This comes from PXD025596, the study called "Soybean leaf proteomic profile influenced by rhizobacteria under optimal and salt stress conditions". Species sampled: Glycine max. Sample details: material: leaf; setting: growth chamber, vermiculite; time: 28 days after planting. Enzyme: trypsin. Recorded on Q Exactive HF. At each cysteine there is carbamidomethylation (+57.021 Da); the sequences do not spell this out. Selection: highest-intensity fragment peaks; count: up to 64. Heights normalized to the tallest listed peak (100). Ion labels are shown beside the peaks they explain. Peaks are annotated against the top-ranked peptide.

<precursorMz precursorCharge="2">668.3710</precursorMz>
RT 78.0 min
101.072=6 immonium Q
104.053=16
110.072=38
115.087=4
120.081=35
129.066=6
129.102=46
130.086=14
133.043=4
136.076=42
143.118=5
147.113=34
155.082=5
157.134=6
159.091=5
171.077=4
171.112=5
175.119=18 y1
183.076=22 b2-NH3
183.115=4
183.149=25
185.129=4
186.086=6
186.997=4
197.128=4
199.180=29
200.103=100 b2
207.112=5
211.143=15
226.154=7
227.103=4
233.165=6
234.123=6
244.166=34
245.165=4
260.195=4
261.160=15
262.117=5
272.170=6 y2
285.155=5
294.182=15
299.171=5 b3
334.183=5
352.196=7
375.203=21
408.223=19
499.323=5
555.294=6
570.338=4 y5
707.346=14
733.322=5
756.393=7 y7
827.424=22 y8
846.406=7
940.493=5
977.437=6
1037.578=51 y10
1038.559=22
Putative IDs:
* AQVPLAGENALPR, probability 99%
Formula: C58H98N18O18; Theoretical neutral mass: 1334.7306 Da; Mass error: -2.4 ppm; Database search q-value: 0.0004; Measured neutral mass: 1334.727 Da